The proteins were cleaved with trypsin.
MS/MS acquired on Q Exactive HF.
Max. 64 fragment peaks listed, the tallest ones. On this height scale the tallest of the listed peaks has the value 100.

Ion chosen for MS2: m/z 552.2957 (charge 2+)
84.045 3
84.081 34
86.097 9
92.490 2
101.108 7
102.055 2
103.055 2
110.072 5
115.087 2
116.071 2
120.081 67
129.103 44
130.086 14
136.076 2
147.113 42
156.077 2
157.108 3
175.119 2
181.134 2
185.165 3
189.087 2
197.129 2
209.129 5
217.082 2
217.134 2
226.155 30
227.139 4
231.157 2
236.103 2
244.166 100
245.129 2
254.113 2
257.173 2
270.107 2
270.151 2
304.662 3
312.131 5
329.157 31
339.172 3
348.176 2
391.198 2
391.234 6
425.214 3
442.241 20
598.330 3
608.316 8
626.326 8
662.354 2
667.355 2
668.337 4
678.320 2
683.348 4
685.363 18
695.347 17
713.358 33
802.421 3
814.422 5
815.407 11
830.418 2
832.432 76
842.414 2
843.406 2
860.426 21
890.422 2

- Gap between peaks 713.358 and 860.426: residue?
  The separation is 147.068, consistent with phenylalanine (F) at residue mass 147.068.

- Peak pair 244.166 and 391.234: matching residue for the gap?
  A difference of 147.068 is observed; it matches phenylalanine (F), residue mass 147.068.

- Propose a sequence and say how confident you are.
  RGDLPSSFPK, probability 99%

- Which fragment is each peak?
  {"147.113": "y(1)", "244.166": "y(2)", "391.234": "y(3)", "662.354": "y(6)", "329.157": "b(3)", "442.241": "b(4)", "270.151": "b(5) 2+", "626.326": "b(6)", "713.358": "b(7)", "860.426": "b(8)", "129.103": "y(1)-H2O", "130.086": "y(1)-NH3", "226.155": "y(2)-H2O", "227.139": "y(2)-NH3", "312.131": "b(3)-NH3", "425.214": "b(4)-NH3", "608.316": "b(6)-H2O", "304.662": "b(6)-H2O 2+", "695.347": "b(7)-H2O", "348.176": "b(7)-H2O 2+", "842.414": "b(8)-H2O", "843.406": "b(8)-NH3", "598.330": "a(6)", "685.363": "a(7)", "832.432": "a(8)", "217.134": "internal-FP-CO", "245.129": "internal-FP", "84.081": "imm. K-NH3", "86.097": "imm. L/I", "101.108": "imm. K", "120.081": "imm. F"}